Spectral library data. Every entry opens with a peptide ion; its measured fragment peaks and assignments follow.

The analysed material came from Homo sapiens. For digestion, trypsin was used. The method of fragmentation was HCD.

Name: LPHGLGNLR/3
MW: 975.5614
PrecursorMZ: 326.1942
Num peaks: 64
70.066 23 Imm-P
72.082 10
84.045 3
84.082 8
86.097 100 Imm-L/I
87.056 2 Imm-N
98.985 5
102.056 2
110.072 15 Imm-H
112.088 3 Imm-R-NH3
120.081 14
127.087 2
129.103 7
130.087 5
147.113 12
155.082 4
158.093 3 y1-NH3
166.062 9
169.134 3
174.992 3
175.120 13 y1
181.934 2
195.089 3 int. HG
197.129 4
199.181 10
207.125 5 int. PH-CO
235.120 18 int. PH
241.645 3
244.167 2
245.661 4
249.124 2
258.145 3
258.866 2
259.912 3
276.156 3
288.204 4 y2
290.171 2
292.140 2 int. PHG
294.866 2
302.856 18
307.801 3
307.863 2
311.871 11
312.877 12
314.856 12
329.881 5
343.823 3
377.230 2 a4
380.200 2
383.721 23 y7++
385.262 4
388.713 27
402.248 2 y3
405.225 2 b4
423.233 6
423.741 3
424.229 8
432.245 3 y8++
459.269 7 y4
537.313 3
572.354 3 y5
612.350 2 y6-NH3
629.375 21 y6
766.434 2 y7
Chance of being right: 99%

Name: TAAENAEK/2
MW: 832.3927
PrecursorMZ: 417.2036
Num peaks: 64
60.045 7
70.066 50
72.082 26
74.061 38 a1
75.056 9
84.045 26 Imm-E-H2O
84.082 100 Imm-K-NH3
86.097 15
87.056 9 Imm-N
91.058 6
93.038 5
101.072 12
102.056 16 Imm-E
110.072 30
112.087 27
115.088 6
116.072 8
127.087 9
128.071 7
129.066 7
129.103 60 y1-H2O
130.087 28 y1-NH3
145.098 90 a2
147.113 41 y1
158.093 15
173.093 43 b2
175.120 46
186.088 6
187.109 7
215.547 6
218.151 6
224.880 7
226.880 13
228.891 8
230.886 14
232.141 6
237.135 5
240.135 6
244.167 16
244.885 7
245.170 17
246.885 11
248.898 5
258.146 14 y2-H2O
264.992 6
276.157 8 y2
288.205 12
301.922 7
304.851 19
320.871 15
322.877 66
340.872 27
346.976 10
347.192 6 y3
379.633 11
394.640 7
394.865 8
398.846 12
399.246 29
399.857 8
408.713 8
434.762 6
461.237 10 y4
661.318 30 y6
Chance of being right: 99%

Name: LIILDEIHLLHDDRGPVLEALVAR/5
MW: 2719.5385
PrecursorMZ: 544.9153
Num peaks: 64
199.181 100 a2
223.156 3 int. IH-CO
227.176 35 b2
229.122 4
245.077 6 int. DE
246.156 16 y2
251.151 8 int. IH
340.260 4 b3
345.225 35 y3
358.162 8 int. LDE
364.235 3 int. IHL
458.309 22 y4
471.244 4 int. ILDE
495.220 10 int. DEIH
529.347 27 y5
580.310 4
590.863 8 y11++
608.304 14
637.692 16 y17+++
648.376 28 y12++
658.389 16 y6
675.386 7 y18+++
691.863 4
693.390 3
705.889 9 y13++
712.397 5
718.403 6 y19+++
721.389 14
735.380 3
735.879 3
748.905 3
749.374 8
750.741 3
756.743 34 y20+++
771.476 4 y7
774.419 24 y14++
788.432 3
791.923 5
794.437 32 y21+++
805.919 11
812.929 3
813.431 3
822.457 3
830.961 35 y15++
834.471 8
848.461 6
862.460 15
870.436 7
887.503 26 y16++
890.450 3
905.963 4
919.002 5
919.504 6
926.983 8
947.544 4
956.034 20 y17++
962.501 5
973.482 4
975.543 3 b17++
983.524 9
1019.043 5
1019.525 9
1024.617 4 y10
1132.578 4
Chance of being right: 99%